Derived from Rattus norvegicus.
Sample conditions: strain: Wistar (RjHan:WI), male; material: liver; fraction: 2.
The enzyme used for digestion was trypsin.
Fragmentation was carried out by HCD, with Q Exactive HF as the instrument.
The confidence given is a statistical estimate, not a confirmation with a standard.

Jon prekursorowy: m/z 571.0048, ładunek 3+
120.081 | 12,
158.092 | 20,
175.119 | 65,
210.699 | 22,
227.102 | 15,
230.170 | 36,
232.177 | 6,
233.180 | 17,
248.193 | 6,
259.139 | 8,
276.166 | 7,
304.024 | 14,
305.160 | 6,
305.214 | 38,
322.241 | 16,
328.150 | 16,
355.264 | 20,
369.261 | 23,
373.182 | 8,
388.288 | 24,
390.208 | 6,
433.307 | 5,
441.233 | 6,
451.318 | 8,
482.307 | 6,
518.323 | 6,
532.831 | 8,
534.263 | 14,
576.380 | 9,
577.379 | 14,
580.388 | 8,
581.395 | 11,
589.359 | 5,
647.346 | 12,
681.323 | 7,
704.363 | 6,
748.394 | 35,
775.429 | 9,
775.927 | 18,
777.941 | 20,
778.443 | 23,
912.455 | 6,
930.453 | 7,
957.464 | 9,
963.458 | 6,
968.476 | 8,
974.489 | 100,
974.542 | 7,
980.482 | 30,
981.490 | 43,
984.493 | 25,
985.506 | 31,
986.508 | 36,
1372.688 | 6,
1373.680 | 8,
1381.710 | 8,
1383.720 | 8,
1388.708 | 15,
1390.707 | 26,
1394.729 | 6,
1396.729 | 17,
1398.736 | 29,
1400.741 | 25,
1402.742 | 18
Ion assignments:
* 974.489 = y9
* 175.119 = y1
* 305.214 = cleaved tag
* 748.394 = y7
* 369.261 = b1(2+)
* 158.092 = y1-NH3
* 328.150 = internal PET
* 534.263 = y5
* 647.346 = y6
* 957.464 = y9-NH3
* 532.831 = b4(2+)
* 259.139 = y2-NH3
* 373.182 = y3-NH3
* 276.166 = y2
* 482.307 = b3(2+)
* 441.233 = internal PETL
* 390.208 = y3
Best match: (+304.21)-K(+304.21)PETLGSNTR 99%
Chemical formula: C61[13C]14H129N17[15N]4O23
Calculated mass: 1709.9921 Da
Precursor mass error: +0.3 ppm
Matched intensity: 35%
Neutral mass: 1709.993 Da
Stretches of unproven order: P2-E3, G6-S7